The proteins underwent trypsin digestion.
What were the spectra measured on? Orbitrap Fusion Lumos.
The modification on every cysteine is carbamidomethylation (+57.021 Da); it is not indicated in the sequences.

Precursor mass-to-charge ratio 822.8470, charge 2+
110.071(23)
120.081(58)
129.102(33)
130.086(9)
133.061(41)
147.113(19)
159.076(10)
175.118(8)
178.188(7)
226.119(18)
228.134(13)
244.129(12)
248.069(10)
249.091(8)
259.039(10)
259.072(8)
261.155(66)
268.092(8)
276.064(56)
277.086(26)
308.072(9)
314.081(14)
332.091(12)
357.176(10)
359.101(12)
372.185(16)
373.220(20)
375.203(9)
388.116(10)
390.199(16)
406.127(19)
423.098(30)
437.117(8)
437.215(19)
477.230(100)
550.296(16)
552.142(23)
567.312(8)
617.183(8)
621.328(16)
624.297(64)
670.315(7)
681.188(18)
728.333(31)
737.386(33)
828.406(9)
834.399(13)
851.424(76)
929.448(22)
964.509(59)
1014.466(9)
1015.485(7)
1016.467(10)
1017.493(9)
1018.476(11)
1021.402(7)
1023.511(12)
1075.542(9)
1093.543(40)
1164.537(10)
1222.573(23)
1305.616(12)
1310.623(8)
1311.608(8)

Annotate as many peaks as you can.
147.113 (y1), 261.155 (y2), 390.199 (y3), 477.230 (y4), 624.297 (y5), 737.386 (y6), 851.424 (y7), 964.509 (y8), 1093.543 (y9), 276.064 (b2), 423.098 (b3), 552.142 (b4), 681.188 (b5), 1021.402 (b8), 129.102 (y1-H2O), 130.086 (y1-NH3), 244.129 (y2-NH3), 372.185 (y3-H2O), 834.399 (y7-NH3), 1075.542 (y9-H2O), 359.101 (b3-CH4SO), 617.183 (b5-CH4SO), 248.069 (a2), 228.134 (int IN), 249.091 (int M(+15.99)E-CO), 259.072 (int M(+15.99)E-H2O), 277.086 (int M(+15.99)E), 308.072 (int CM(+15.99)), 357.176 (int EIN), 375.203 (int NLF), 388.116 (int M(+15.99)EE-H2O), 406.127 (int M(+15.99)EE), 437.117 (int CM(+15.99)E), 120.081 (Imm-F)

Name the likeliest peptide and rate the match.
DCM(+15.99)EEINLFSENK (confidence 99%)

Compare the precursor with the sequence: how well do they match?
From the calculated m/z, 822.8476, an error of -0.8 ppm follows.

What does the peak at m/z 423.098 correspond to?
mz=423.098; ion=b3; description=the first 3 residues (DCM), charge 1+